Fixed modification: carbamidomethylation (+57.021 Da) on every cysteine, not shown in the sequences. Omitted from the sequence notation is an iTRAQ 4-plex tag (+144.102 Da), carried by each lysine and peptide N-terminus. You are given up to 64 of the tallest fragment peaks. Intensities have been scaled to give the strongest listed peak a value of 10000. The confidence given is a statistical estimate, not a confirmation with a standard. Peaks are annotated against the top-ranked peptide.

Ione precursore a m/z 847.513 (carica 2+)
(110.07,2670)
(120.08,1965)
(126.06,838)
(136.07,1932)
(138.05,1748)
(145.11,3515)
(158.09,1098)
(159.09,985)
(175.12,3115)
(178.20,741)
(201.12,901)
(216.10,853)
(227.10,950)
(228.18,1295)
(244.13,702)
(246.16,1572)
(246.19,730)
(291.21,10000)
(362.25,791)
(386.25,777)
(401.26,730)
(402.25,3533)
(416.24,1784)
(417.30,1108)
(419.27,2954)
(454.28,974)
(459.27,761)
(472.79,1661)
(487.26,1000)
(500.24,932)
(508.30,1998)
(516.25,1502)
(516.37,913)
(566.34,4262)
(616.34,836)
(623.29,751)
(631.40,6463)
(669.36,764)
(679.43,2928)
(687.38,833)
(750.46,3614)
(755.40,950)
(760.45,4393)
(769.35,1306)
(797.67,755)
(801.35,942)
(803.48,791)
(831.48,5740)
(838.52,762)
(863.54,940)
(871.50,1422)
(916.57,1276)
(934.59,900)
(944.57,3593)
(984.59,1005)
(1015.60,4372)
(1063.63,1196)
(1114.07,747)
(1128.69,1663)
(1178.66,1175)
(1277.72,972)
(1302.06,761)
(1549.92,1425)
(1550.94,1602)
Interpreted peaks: 291.21 [y1 +K], 419.27 [y2 +Q], 566.34 [y3 +F], 679.43 [y4 +L], 750.46 [y5 +A], 863.54 [y6 +I], 934.59 [y7 +A], 1063.63 [y8 +E], 1178.66 [y9 +D], 1277.72 [y10 +V], 417.30 [b1 +K], 516.37 [b2 +V], 631.40 [b3 +D], 760.45 [b4 +E], 831.48 [b5 +A], 416.24 [b5^2+], 944.57 [b6 +I], 472.79 [b6^2+], 1015.60 [b7 +A], 508.30 [b7^2+], 1128.69 [b8 +L], 401.26 [y2-H2O], 402.25 [y2-NH3], 803.48 [a5], 916.57 [a6], 838.52 [p-H2O^2+], 120.08 [imm F], 145.11 [whole tag]
Interpretation: KVDEAIALFQK
Reliability: 99%
Molecular formula: C70[13C]9H132N17[15N]3O20; Theoretical neutral mass: 1693.0140 Da; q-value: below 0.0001; Observed mass: 1693.011 Da

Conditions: Biological source: Mus musculus. Recorded for this sample: material: sperm; itraq mix: Cmtm4 knockout and wild type. The protein sample was treated with trypsin for digestion. Spectrometer: Q Exactive.